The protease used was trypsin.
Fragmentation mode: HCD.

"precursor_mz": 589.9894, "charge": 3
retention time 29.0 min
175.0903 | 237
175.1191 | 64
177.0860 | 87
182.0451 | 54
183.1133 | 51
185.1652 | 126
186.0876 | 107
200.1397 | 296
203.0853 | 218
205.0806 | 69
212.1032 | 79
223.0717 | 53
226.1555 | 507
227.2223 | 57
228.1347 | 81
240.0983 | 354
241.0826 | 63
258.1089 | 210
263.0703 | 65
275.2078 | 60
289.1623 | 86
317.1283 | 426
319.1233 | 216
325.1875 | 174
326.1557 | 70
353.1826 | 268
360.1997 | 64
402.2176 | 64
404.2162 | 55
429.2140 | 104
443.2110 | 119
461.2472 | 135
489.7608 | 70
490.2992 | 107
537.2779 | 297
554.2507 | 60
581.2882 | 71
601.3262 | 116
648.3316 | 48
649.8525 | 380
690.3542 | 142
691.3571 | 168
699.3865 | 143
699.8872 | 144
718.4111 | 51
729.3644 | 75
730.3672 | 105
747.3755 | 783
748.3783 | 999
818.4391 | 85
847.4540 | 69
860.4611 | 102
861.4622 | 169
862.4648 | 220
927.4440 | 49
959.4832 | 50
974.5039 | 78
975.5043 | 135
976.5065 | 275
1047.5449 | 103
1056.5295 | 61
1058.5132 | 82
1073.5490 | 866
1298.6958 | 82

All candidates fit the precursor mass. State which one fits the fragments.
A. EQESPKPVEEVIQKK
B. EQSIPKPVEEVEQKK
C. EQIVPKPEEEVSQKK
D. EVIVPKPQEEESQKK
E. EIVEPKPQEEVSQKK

Answer: C
Count of matched b and y ions: 3 for A, 3 for B, 12 for C, 4 for D and 7 for E.

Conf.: 0.99
Labelled peaks:
- 226.16: PK internal
- 240.10: b2-H2O
- 241.08: b2-NH3
- 258.11: b2
- 275.21: y2
- 353.18: b3-H2O
- 490.30: y4
- 537.28: y9^2
- 581.29: b10-H2O^2
- 601.33: y10^2
- 649.85: y11^2
- 699.39: y12^2
- 699.89: y12^2 M+1
- 718.41: y6
- 747.38: b13^2
- 847.45: y7
- 1056.53: y9-NH3
- 1073.55: y9
- 1298.70: y11
Likely co-fragmented peptide: MANIGTQTAGGR (2+, m/z 588.79): y1 175.12, b2 203.09, y3 289.16, b3 317.13, y4 360.20, y5 461.25, y7 690.35, y9 860.46, y10 974.50